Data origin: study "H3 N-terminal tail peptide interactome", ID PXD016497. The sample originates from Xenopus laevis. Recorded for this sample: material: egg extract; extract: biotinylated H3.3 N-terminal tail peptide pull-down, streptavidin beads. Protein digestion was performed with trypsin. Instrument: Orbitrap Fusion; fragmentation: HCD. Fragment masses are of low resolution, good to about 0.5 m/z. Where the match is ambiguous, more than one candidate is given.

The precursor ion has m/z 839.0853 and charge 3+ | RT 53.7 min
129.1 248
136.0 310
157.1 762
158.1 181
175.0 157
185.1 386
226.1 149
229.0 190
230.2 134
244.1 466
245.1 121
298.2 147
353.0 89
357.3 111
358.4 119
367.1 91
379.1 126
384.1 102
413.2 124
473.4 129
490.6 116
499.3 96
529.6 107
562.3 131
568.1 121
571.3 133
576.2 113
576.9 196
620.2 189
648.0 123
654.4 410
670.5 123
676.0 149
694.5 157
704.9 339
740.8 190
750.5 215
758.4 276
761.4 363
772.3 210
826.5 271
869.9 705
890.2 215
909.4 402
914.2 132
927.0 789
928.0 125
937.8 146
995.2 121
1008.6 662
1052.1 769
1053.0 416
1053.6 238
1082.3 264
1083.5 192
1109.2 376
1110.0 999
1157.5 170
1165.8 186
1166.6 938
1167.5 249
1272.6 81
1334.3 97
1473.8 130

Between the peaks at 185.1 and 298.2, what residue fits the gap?
The step is 113.1; leucine or isoleucine (L/I) has residue mass 113.1 and matches it.

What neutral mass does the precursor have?
It is 2514.234 Da, since (m/z − 1.00728) × 3 gives that value.

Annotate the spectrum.
175.0 y1, 654.4 y11²⁺, 704.9 y12²⁺, 761.4 y13²⁺, 869.9 y15²⁺, 927.0 y16²⁺, 1008.6 y17²⁺, 1052.1 y18²⁺, 1110.0 y19²⁺, 185.1 b2, 298.2 b3, 413.2 b4, 157.1 a2 or y1-H2O, 136.0 imm Y

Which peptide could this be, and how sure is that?
AILDSYDSELTPTEHSPQLSRR
Confidence: 99%
Runners-up: none close

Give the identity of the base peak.
The signal at m/z 1110.0 is annotated y19²⁺: the last 19 residues (DSYDSELTPTEHSPQLSRR), charge 2+.